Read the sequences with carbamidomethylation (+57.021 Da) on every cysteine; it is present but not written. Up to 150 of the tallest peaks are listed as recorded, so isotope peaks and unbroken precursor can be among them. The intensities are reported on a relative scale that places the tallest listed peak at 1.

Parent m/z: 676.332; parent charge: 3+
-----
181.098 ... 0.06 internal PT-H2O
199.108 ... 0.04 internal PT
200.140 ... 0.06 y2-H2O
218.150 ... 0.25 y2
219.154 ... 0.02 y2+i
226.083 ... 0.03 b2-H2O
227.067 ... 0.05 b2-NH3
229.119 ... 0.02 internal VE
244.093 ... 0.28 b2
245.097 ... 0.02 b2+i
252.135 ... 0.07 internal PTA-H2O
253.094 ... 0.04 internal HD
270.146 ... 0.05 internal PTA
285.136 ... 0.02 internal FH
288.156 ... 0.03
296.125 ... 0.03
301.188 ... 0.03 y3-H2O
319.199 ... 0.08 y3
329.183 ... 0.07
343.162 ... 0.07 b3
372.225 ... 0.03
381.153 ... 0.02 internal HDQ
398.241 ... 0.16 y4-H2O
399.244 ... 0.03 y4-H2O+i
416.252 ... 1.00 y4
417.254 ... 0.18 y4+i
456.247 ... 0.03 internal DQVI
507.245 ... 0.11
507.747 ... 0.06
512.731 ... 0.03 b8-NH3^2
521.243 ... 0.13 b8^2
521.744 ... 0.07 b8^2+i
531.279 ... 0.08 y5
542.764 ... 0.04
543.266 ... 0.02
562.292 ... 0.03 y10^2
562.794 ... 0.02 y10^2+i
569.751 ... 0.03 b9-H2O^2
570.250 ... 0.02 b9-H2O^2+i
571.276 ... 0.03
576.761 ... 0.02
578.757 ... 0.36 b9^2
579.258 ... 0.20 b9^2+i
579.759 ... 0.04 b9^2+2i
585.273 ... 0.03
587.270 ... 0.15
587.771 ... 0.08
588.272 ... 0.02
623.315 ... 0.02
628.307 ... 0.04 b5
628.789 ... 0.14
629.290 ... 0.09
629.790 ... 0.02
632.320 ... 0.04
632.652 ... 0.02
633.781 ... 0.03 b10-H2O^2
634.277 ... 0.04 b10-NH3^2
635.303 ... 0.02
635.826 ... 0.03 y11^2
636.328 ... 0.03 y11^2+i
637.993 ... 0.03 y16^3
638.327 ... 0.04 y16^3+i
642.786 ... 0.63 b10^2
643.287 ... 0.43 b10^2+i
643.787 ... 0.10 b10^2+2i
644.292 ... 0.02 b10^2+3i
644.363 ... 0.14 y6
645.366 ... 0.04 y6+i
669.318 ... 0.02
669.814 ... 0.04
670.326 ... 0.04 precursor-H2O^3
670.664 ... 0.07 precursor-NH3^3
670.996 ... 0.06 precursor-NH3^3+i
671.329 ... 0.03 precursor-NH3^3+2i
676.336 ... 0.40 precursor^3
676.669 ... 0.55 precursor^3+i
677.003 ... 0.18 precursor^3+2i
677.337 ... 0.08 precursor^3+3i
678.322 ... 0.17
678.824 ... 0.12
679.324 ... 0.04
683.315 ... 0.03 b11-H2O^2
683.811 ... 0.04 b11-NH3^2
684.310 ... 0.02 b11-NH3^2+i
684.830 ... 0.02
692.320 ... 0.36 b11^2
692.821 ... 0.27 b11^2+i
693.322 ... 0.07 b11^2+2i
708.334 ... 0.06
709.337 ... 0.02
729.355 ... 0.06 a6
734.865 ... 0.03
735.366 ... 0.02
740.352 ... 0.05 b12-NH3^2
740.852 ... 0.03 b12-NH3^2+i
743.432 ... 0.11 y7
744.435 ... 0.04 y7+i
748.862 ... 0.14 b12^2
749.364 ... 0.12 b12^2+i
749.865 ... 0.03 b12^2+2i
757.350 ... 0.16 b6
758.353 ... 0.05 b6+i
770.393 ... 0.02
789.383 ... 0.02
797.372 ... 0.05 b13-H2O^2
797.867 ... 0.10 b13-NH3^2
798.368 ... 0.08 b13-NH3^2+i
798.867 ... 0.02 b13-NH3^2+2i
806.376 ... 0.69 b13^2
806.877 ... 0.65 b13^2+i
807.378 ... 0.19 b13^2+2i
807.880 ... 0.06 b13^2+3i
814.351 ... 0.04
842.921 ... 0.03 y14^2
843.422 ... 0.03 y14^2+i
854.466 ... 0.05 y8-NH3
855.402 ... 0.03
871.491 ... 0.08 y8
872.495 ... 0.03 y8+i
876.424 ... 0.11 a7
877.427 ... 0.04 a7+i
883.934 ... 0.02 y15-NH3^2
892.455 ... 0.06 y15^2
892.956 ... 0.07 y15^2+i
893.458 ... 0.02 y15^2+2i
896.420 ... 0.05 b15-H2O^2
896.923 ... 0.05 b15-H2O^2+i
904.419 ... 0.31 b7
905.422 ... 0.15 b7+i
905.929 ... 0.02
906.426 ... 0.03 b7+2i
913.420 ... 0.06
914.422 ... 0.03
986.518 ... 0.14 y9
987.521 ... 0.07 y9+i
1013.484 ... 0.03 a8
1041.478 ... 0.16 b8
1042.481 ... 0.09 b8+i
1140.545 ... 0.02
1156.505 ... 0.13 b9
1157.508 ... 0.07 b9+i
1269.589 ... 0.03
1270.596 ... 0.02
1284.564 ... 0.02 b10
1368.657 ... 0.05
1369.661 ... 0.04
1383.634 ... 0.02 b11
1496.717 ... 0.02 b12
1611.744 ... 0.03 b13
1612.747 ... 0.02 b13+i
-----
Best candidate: DQVEREFHDQVIDPTAK
How sure: 99%
Mods: none | Theoretical neutral mass: 2025.9756 Da | Bonds covered: 14 of 16 | Source protein: NADH dehydrogenase (Ubiquinone)-like protein (CTHT_0048740, G0SB35) | Protein's organism: Chaetomium thermophilum | Neutral mass: 2025.974 Da | Order not shown by the fragments: E4-R5, A16-K17

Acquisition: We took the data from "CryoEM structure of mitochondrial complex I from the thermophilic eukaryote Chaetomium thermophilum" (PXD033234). Source species: Thermochaetoides thermophila. Recorded for this sample: material: purified mitochondrial complex I. Protease: trypsin. Instrument used: Orbitrap Fusion Lumos. Fragmentation used: HCD.